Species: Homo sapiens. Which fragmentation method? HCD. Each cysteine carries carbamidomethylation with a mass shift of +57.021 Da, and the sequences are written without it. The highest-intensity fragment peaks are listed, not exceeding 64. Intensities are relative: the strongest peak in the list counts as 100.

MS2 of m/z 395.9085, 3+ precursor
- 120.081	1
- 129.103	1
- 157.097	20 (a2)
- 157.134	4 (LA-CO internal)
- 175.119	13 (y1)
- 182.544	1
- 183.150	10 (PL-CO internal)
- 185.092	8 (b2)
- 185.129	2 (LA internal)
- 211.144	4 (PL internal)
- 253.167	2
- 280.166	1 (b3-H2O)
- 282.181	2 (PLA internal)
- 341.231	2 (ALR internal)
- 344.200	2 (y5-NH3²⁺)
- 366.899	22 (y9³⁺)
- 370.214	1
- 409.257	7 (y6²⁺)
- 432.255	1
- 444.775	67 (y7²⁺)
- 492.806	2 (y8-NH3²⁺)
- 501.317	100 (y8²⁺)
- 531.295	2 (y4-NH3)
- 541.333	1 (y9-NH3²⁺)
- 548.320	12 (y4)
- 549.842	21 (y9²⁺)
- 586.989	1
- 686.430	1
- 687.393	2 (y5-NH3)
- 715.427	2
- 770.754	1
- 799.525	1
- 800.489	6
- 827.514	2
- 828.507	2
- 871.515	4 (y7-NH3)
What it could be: {"SPLALRPYLR": "99%"}
Modifications: none; Error: +0.6 ppm; Bonds covered: 6 of 9; Protein: Proto-oncogene serine/threonine-protein kinase mos (MOS, P00540); Species: Homo sapiens